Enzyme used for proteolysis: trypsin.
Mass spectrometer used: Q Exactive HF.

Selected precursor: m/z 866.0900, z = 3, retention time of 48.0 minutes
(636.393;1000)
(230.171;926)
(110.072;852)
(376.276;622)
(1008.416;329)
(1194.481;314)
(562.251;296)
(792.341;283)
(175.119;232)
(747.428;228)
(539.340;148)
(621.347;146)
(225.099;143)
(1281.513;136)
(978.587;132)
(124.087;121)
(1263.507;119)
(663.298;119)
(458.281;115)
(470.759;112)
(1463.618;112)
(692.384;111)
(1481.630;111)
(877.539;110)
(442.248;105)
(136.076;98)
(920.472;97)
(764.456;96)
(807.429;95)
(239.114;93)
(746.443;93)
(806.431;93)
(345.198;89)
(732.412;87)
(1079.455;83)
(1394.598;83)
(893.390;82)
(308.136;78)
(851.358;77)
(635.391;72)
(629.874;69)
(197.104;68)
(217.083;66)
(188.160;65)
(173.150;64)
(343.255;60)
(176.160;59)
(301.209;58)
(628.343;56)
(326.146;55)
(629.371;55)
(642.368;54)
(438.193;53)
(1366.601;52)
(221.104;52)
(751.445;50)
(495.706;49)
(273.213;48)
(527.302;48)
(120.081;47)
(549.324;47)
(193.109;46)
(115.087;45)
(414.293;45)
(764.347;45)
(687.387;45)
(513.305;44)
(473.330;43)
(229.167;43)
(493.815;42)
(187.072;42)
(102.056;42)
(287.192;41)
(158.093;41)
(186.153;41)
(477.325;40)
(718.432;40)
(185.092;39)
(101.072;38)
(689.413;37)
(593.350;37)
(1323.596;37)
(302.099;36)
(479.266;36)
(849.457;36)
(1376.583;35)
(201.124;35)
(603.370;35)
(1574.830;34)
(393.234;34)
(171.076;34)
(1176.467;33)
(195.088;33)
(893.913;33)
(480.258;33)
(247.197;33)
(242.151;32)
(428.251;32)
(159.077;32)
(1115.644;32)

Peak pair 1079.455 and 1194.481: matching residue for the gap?
That is a gap of 115.026, so it matches aspartate (D) (residue mass 115.027).

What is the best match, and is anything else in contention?
- (tmt)-GC(cam)DTETDADSLSHTLQPYK(tmt), 90%

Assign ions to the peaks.
imm(Q) 101.072 | imm(E) 102.056 | imm(H) 110.072 | imm(Y) 136.076 | int DA-CO 159.077 | int DA 187.072 | int SH-CO 197.104 | int SL 201.124 | int DT 217.083 | int HT-H2O 221.104 | int SH 225.099 | intact tag 230.171 | int HT 239.114 | int LQ 242.151 | b1 287.192 | int DAD 302.099 | int SHT-H2O 308.136 | int SHT 326.146 | y1 376.276 | int HTLQ 480.258 | y2 539.340 | y7-H2O++ 549.324 | b3 562.251 | y3 636.393 | b4 663.298 | y4-H2O 746.443 | y4-NH3 747.428 | a5 764.347 | y4 764.456 | b5 792.341 | y5 877.539 | b6 893.390 | y6 978.587 | b7 1008.416 | b8 1079.455 | y7 1115.644 | b9-H2O 1176.467 | b9 1194.481 | b10-H2O 1263.507 | b10 1281.513 | a11 1366.601 | b11-H2O 1376.583 | b11 1394.598 | b12-H2O 1463.618 | b12 1481.630

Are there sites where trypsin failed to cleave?
It has none.